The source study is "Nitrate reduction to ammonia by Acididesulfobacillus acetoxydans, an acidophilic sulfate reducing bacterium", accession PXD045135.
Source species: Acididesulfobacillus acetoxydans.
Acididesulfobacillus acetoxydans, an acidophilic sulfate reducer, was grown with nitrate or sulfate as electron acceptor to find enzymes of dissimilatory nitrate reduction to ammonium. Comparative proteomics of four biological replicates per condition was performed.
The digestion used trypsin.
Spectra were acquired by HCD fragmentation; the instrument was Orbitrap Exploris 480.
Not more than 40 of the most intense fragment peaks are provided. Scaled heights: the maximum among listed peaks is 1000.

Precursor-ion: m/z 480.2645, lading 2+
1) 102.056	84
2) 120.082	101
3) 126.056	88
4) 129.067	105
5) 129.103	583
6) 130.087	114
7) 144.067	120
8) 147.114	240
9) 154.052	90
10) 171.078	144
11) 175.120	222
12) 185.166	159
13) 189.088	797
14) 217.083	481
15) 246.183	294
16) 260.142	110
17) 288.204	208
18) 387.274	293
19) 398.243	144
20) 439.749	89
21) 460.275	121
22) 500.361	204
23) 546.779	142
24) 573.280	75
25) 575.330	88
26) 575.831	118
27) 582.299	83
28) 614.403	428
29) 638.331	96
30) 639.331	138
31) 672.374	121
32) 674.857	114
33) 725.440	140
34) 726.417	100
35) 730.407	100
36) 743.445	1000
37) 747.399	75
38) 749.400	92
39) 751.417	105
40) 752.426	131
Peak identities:
743.445 → y6
189.088 → a2
217.083 → b2
614.403 → y5
387.274 → y3
175.120 → y1
288.204 → y2
500.361 → y4
725.440 → y6-H2O
726.417 → y6-NH3
102.056 → imm. E
Peptide: SEENLVLR
P(correct): 99%
Calculated mass: 958.5084 Da
Precursor error: +6.3 ppm
Backbone bonds with an ion: 6 of 7
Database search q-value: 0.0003
Source protein: Multifunctional fusion protein (aroK, A0A8S0WYP1)
Position in protein: 341-348
Taxon: Acididesulfobacillus acetoxydans
Precursor neutral mass: 958.514 Da
Order not shown by the fragments: S1-E2